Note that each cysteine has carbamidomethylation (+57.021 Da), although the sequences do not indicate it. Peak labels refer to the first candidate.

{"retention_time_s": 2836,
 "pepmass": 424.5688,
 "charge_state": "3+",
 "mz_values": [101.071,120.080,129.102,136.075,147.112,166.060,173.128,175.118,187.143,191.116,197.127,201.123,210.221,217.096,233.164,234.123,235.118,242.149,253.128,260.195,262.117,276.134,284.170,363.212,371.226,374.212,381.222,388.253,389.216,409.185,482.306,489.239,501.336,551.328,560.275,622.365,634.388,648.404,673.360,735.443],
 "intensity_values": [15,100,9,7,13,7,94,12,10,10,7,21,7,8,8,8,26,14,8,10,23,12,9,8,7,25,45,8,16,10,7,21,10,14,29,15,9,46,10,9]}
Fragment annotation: 147.11 = y1 +K, 284.17 = y2 +H, 381.22 = y3 +P, 191.12 = y3^2, 551.33 = y5 +GI, 622.37 = y6 +A, 735.44 = y7 +I, 262.12 = b2 +FN, 409.19 = b3 +F, 129.10 = y1-H2O, 363.21 = y3-H2O, 234.12 = a2, 242.15 = internal IAG, 389.22 = internal FQI, 101.07 = imm(Q), 120.08 = imm(F)
Potential peptides:
1) FNFQIAGIPHK (confident)
PTMs: none; Elemental formula: C61H90N16O14; Precursor mass error: +1.8 ppm; Explained intensity: 44%; Bond coverage: 8 of 10; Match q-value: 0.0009; Protein match: Dystroglycan 1 (LOC116304304, A0A6P8ISK5)

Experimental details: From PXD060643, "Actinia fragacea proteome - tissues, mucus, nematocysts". organism=Actinia fragacea. Recorded for this sample: extract: SDT buffer protein extract, trypsin digest. Cleavage enzyme: trypsin. The peptides were measured on Q Exactive HF.